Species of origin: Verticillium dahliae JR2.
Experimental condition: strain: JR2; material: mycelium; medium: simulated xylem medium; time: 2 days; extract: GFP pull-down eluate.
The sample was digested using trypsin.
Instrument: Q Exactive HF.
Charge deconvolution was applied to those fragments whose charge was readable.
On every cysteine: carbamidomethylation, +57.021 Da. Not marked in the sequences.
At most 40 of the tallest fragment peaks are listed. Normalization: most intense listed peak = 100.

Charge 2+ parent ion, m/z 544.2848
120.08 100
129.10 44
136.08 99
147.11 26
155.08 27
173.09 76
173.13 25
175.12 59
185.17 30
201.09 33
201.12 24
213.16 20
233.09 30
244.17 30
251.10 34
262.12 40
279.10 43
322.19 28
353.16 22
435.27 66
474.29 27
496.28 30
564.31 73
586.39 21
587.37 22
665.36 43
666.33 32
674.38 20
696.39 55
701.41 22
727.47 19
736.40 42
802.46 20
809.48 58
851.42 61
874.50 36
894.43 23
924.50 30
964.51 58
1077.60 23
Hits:
#1 YDLSITFTK: 99%
Modified residues: none | Elemental formula: C51H78N10O16 | Calculated mass: 1086.5597 Da | Intensity explained: 33% | Bond coverage: 5 of 8 | Source protein: DUF1682 domain-containing protein (BJF96_g9128, A0A2J8EDF4)
Annotated peaks: 120.08 immonium F, 136.08 immonium Y, 809.48 y_7, 696.39 y_6, 129.10 y_1-H2O, 279.10 b_2, 251.10 a_2, 496.28 y_4, 924.50 y_8, 147.11 y_1